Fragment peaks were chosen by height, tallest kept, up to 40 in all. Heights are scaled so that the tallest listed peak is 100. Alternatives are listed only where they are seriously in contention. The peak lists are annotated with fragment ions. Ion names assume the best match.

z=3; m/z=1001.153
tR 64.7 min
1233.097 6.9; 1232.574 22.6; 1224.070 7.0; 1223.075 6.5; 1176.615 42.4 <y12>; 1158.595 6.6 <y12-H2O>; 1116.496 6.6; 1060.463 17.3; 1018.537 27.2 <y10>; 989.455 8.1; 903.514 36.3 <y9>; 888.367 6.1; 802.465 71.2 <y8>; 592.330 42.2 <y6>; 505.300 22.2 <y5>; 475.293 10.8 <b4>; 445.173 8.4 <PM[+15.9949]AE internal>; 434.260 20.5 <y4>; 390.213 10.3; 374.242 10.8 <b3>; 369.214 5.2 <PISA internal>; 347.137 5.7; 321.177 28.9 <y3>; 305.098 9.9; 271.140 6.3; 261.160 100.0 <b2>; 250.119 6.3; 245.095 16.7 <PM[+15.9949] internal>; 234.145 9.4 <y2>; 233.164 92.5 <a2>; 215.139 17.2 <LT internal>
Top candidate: FLLTPM[+15.9949]AEKGEEATGSM[+15.9949]GTDTPISALSSK (prob. 0.90)
Formula: C127H209N31O48S2
Calculated monoisotopic mass: 3000.4308 Da
Cleavages seen: 12 of 28
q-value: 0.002
Observed mass: 3000.437 Da
Order taken from the database: F1-L2, P5-M17, G18-T19, P22-I23, S28-K29

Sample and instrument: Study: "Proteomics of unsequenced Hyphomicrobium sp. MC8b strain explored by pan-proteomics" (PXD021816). The biological source of the sample is Hyphomicrobium sp. MC8b. Peptides were produced with trypsin as the protease. Recorded on Q Exactive HF.